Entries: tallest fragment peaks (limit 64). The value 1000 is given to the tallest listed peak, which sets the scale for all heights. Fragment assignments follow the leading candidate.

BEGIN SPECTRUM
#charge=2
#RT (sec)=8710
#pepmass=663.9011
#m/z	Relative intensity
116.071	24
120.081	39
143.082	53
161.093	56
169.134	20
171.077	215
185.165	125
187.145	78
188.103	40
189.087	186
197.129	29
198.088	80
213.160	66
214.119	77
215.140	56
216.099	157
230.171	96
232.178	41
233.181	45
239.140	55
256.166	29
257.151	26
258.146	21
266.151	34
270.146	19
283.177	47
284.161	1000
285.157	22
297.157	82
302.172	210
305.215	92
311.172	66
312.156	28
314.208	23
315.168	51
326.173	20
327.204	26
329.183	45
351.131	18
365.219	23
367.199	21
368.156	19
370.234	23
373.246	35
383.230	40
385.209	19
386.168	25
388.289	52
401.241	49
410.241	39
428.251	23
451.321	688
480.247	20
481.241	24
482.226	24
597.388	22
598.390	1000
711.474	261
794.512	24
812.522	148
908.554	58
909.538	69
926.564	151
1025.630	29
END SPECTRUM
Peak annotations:
imm F 120.081
a2 161.093
b2-H2O 171.077
int LV-CO 185.165
int TL-CO 187.145
int NT-CO 188.103
b2 189.087
int TL-H2O 197.129
int NT-H2O 198.088
int LV 213.160
int VN 214.119
int TL 215.140
int NT 216.099
b3-H2O 284.161
int VNT-H2O 297.157
b3 302.172
cleaved tag 305.215
int NTL-H2O 311.172
int TLV 314.208
int VNT 315.168
int LVN 327.204
int NTL 329.183
a4 373.246
b4-H2O 383.230
b4 401.241
int TLVN 428.251
y1 451.321
y2 598.390
y3 711.474
y4-H2O 794.512
y4 812.522
y5-H2O 908.554
y5-NH3 909.538
y5 926.564
y6 1025.630
Leading candidate: STLVNTLFK(tmtpro)
Estimated probability: 0.99
Mass error: -0.2 ppm | Backbone bonds with an ion: 7 of 8 | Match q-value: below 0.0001 | Residues the ladder does not order: S1-T2

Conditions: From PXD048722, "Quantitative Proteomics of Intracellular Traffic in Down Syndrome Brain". The sample was sourced from Mus musculus. Sample details: strain: Ts65Dn x B6C3F1 offspring; material: cerebral cortex synaptic fraction; extract: Triton-insoluble synaptic fraction. Peptides were produced with trypsin as the protease. Instrument used: Orbitrap Fusion.